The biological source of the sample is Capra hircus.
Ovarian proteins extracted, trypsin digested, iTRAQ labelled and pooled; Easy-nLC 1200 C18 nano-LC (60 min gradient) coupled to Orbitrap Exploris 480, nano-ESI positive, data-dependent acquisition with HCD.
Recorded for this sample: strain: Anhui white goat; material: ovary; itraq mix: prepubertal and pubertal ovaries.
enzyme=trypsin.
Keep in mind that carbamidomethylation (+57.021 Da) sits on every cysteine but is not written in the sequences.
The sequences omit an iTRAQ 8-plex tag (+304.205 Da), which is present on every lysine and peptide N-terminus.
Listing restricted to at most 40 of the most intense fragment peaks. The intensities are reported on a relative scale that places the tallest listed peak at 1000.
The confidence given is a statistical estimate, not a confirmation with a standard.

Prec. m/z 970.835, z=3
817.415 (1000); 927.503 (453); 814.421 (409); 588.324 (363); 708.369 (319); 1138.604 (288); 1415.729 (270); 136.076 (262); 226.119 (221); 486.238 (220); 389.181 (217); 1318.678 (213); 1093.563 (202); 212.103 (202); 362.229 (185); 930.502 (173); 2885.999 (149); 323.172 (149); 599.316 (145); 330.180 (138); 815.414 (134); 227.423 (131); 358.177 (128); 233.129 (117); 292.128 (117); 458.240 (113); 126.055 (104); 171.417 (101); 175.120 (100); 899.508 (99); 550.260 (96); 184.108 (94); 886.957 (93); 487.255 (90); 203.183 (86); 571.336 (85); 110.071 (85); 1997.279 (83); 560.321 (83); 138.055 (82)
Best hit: GPEPELPNPPYPPQYIPAVGSSGSR
Confidence in the match: 0.99
Alternatives: none found
Molecular formula: C125[13C]7H200N33[15N]O40
Monoisotopic mass: 2909.4866 Da
Cleavages seen: 12 of 24
Precursor neutral mass: 2909.483 Da
Specificity: one end was not made by the enzyme
Residues the ladder does not order: P2-E3, P4-E5, P7-N8, P9-Y11, P13-Q14, P17-V19, G20-S24
Labelled peaks:
| m/z | ion |
|---|---|
| 136.076 | imm(Y) |
| 175.120 | y1 |
| 184.108 | internal-PN-CO |
| 212.103 | internal-PN |
| 226.119 | internal-PQ |
| 292.128 | internal-QY |
| 323.172 | internal-PPQ |
| 358.177 | internal-PPY |
| 362.229 | b1 |
| 389.181 | y4-NH3 |
| 486.238 | internal-YPPQ |
| 550.260 | y6 |
| 588.324 | b3 |
| 599.316 | internal-PPQYI |
| 708.369 | y14^2 |
| 814.421 | b5 |
| 817.415 | y9 |
| 886.957 | y17^2 |
| 899.508 | a6 |
| 927.503 | b6 |
| 930.502 | y10 |
| 1093.563 | y11 |
| 1138.604 | b8 |
| 1318.678 | y13 |
| 1415.729 | y14 |